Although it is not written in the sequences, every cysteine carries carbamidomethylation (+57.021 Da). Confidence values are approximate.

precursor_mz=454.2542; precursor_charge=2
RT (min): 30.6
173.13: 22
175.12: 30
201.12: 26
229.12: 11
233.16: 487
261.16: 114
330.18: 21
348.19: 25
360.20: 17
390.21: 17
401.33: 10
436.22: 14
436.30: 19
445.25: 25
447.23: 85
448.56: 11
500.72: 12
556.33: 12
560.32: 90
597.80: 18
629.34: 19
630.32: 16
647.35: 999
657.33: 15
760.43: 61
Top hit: FISLSNAR
Reliability: confident
Lower-ranked matches: none close
Modified residues: none | Elemental formula: C40H66N12O12 | Calculated monoisotopic mass: 906.4923 Da | Error: +1.7 ppm | Intensity explained: 94% | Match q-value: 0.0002 | Protein's organism: Toxoplasma gondii | Order not shown by the fragments: N6-A7
Annotation:
173.13: int(IS-CO)
175.12: y1
201.12: int(IS)
233.16: a2
261.16: b2
330.18: b3-H2O
348.19: b3
360.20: y3
445.25: prec-H2O^2
447.23: y4
560.32: y5
629.34: y6-H2O
630.32: y6-NH3
647.35: y6
760.43: y7

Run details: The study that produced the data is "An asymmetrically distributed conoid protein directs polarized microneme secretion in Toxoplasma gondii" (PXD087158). Sample from Toxoplasma gondii ME49. Proximity-labelling proteomics in Toxoplasma gondii to map protein neighbourhoods of the inner conoid. CF5-TurboID samples were compared with cytosolic TurboID controls, and N- and C-terminal ICAT TurboID fusions were compared with matching controls, with two to three biological replicates each. Biotinylated proteins enriched on streptavidin magnetic beads, separated by SDS-PAGE, in-gel reduced, alkylated and trypsin-digested; peptides analysed by LC-MS/MS on Orbitrap Astral and Orbitrap Eclipse. Conditions of this sample: extract: streptavidin enrichment of biotinylated proteins, in-gel tryptic digest. The proteins underwent trypsin digestion.